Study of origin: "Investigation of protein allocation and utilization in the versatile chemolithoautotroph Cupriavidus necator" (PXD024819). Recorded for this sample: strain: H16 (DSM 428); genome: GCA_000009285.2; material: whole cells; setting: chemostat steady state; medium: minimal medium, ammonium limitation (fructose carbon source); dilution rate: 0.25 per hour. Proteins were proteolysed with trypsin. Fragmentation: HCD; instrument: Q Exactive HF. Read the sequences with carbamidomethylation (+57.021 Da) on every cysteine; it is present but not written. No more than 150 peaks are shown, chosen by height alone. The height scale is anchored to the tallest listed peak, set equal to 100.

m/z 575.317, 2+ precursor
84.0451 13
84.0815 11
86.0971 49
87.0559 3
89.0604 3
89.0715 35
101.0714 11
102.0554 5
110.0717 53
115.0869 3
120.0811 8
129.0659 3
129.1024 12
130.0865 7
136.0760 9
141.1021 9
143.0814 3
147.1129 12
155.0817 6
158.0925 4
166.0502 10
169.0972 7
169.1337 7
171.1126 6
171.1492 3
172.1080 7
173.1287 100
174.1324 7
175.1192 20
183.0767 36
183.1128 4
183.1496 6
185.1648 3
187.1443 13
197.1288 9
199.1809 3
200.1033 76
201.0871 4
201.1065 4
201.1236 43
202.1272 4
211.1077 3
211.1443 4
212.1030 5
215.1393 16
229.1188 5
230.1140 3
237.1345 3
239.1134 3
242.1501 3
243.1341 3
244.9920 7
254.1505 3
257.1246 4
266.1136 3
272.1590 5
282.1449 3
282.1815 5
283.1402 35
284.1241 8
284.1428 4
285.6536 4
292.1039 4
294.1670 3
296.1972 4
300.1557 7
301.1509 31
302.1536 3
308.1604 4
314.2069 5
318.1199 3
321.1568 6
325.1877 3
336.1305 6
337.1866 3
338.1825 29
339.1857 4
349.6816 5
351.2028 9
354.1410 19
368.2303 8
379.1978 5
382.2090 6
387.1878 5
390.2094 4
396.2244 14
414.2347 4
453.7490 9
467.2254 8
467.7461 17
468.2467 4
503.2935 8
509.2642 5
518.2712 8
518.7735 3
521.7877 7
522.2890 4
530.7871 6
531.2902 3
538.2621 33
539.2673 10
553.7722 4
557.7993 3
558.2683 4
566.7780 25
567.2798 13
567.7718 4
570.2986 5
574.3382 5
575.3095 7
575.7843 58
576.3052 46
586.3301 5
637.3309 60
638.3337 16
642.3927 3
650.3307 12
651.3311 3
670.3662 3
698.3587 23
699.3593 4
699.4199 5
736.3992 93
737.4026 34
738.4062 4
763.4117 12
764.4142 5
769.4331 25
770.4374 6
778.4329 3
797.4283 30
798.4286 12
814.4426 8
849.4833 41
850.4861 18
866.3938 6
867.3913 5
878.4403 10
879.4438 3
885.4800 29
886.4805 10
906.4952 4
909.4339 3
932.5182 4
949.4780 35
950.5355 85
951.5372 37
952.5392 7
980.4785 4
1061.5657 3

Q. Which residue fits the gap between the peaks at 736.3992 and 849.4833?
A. Between the peaks lies a gap of 113.0841, matching leucine or isoleucine (L/I), for which the residue mass is 113.0841.

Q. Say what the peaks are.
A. 175.1192 [y1 +R], 338.1825 [y2 +Y], 467.2254 [y3 +E], 538.2621 [y4 +A], 637.3309 [y5 +V], 736.3992 [y6 +V], 849.4833 [y7 +I], 950.5355 [y8 +T], 200.1033 [b2 +AQ], 301.1509 [b3 +T], 414.2347 [b4 +I], 158.0925 [y1-NH3], 321.1568 [y2-NH3], 932.5182 [y8-H2O], 1061.5657 [y9-NH3], 183.0767 [b2-NH3], 283.1402 [b3-H2O], 284.1241 [b3-NH3], 396.2244 [b4-H2O], 172.1080 [a2], 171.1126 [VA internal], 187.1443 [TI-CO internal], 197.1288 [TI-H2O internal], 201.0871 [AE internal], 212.1030 [QT-H2O internal], 215.1393 [TI internal], 230.1140 [QT internal], 282.1449 [VAE-H2O internal], 296.1972 [TIV-H2O internal], 300.1557 [VAE internal], 314.2069 [TIV internal], 84.0451 [imm. E-H2O], 86.0971 [imm. L/I], 101.0714 [imm. Q], 102.0554 [imm. E], 136.0760 [imm. Y], 201.1065 [b2 M+1], 284.1428 [b3-H2O M+1], 302.1536 [b3 M+1], 339.1857 [y2 M+1], 539.2673 [y4 M+1], 638.3337 [y5 M+1], 737.4026 [y6 M+1], 738.4062 [y6 M+2], 850.4861 [y7 M+1], 951.5372 [y8 M+1], 952.5392 [y8 M+2]

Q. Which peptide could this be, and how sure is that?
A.
#1 AQTIVVAEYR (0.99)

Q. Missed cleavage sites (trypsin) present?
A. None were missed.

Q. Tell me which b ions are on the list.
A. b2, b3 and b4.